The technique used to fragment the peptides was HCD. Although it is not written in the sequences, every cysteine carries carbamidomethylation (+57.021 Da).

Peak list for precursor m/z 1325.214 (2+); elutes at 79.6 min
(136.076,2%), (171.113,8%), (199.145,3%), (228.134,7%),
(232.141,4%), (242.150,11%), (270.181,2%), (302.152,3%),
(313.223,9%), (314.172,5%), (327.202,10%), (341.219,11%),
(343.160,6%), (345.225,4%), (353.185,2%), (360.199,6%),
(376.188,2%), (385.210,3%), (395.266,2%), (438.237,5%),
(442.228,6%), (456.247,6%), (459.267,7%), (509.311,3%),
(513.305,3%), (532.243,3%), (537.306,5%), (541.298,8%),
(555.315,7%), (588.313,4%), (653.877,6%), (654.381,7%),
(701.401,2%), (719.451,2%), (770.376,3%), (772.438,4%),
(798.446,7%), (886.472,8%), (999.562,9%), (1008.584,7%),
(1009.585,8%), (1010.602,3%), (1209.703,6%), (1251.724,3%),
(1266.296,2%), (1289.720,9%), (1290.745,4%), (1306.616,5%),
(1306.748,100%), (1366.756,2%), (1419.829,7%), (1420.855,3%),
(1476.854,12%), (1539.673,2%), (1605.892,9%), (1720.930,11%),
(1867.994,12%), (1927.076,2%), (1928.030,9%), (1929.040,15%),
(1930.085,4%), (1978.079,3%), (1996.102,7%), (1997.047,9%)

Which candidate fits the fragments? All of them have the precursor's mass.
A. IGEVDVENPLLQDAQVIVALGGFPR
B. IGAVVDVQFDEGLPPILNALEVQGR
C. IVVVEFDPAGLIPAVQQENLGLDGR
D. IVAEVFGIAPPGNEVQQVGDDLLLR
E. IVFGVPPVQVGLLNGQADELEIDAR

B = IGAVVDVQFDEGLPPILNALEVQGR.

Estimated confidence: 98%
Assigned peaks:
232.141  y2
360.199  y3
459.267  y4
588.313  y5
701.401  y6
772.438  y7
886.472  y8
999.562  y9
1209.703  y11
1306.748  y12
653.877  y12^2+
1419.829  y13
1476.854  y14
1605.892  y15
1720.930  y16
1867.994  y17
171.113  b2
242.150  b3
341.219  b4
555.315  b6
654.381  b7
1289.720  y12-NH3
537.306  b6-H2O
313.223  a4
199.145  internal-VV
228.134  internal-VQ
270.181  internal-AVV
314.172  internal-VVD
327.202  internal-GAVV
343.160  internal-DVQ
385.210  internal-AVVD
442.228  internal-VDVQ
509.311  internal-PILNA